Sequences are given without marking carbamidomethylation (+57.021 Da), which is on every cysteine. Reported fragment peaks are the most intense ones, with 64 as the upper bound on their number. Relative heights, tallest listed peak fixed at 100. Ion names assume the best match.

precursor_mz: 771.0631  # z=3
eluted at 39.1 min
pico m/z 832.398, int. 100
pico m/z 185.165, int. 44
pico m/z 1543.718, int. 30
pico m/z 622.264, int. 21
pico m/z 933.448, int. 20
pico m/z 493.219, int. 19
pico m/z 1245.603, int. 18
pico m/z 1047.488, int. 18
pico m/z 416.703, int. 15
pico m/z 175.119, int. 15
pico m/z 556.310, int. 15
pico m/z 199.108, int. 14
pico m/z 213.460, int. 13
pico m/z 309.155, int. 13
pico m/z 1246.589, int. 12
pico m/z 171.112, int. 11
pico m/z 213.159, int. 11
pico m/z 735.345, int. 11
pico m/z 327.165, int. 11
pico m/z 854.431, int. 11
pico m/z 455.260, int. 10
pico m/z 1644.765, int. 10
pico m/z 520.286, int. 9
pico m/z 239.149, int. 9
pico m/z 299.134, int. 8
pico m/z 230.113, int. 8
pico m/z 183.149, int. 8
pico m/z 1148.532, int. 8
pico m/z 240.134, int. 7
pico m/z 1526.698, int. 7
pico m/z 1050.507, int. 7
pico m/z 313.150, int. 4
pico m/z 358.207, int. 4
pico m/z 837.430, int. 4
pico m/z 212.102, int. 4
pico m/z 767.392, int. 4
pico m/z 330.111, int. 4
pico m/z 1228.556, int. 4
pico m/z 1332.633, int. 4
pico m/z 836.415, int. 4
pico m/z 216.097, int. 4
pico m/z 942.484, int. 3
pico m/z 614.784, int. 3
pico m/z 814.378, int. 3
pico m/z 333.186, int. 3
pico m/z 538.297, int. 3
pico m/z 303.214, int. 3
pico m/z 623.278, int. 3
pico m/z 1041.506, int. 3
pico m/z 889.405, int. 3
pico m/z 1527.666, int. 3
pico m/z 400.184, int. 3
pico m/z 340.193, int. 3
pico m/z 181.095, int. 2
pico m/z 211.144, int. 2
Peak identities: 175.119 (y1), 333.186 (y3), 493.219 (y4), 622.264 (y5), 735.345 (y6), 832.398 (y7), 416.703 (y7++), 933.448 (y8), 1047.488 (y9), 1148.532 (y10), 1332.633 (y12), 1543.718 (y14), 1644.765 (y15), 213.159 (b2), 1228.556 (y11-NH3), 614.784 (y11-NH3++), 1526.698 (y14-NH3), 1041.506 (y19-NH3++), 185.165 (a2), 171.112 (PT-CO internal), 181.095 (PT-H2O internal), 183.149 (LP-CO internal), 199.108 (PT internal), 211.144 (LP internal), 212.102 (PN internal), 216.097 (TN internal), 230.113 (TQ internal), 299.134 (PNS internal), 309.155 (PTQ-H2O internal), 313.150 (TPN internal), 327.165 (PTQ internal), 358.207 (TQK internal), 400.184 (TPNS internal), 455.260 (PTQK internal), 556.310 (PTQKT internal)
Assignment: VLPTQKTPNSPTNTPLECASR
Chance of being right: 0.99
Modified residues: only the fixed ones; Elemental formula: C97H163N29O34S; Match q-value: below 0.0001; Protein: WSC domain-containing protein (DPMN_146492, A0A9D4FAE9); Residues: 158-178; Precursor neutral mass: 2310.167 Da; Residues whose order the peaks leave open: V1-L2, P3-K6, P8-N9, S10-P11, A19-S20

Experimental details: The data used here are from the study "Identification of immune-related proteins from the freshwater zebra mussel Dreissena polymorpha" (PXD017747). Origin (species): Dreissena polymorpha. Protease: trypsin. Source instrument: Q Exactive HF.